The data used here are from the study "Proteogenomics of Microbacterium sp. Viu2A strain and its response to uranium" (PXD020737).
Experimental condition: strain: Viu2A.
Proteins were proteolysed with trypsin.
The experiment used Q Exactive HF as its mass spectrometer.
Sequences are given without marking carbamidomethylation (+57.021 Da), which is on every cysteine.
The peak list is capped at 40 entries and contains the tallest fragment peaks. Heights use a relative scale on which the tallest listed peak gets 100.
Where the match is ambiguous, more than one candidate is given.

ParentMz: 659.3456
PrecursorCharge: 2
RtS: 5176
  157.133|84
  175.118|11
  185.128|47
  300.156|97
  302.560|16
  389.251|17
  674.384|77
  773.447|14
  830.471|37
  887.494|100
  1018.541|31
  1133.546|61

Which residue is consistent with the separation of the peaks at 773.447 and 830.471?
The difference is 57.024, which corresponds to glycine (G), residue mass 57.021.

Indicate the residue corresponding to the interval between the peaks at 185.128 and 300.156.
The step is 115.028; aspartate (D) has residue mass 115.027 and matches it.

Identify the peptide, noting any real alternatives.
ALDMGGVGLDTLR
Est. probability: 0.99

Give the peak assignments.
175.118 = y1 | 389.251 = y3 | 674.384 = y6 | 773.447 = y7 | 830.471 = y8 | 887.494 = y9 | 1018.541 = y10 | 185.128 = b2 | 300.156 = b3 | 157.133 = a2

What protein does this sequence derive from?
DUF885 domain-containing protein (MLI01_18650, A0A4Y4B987, Microbacterium maritypicum), residues 540 to 552 (shared; other genes: 1).

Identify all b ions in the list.
b2 and b3.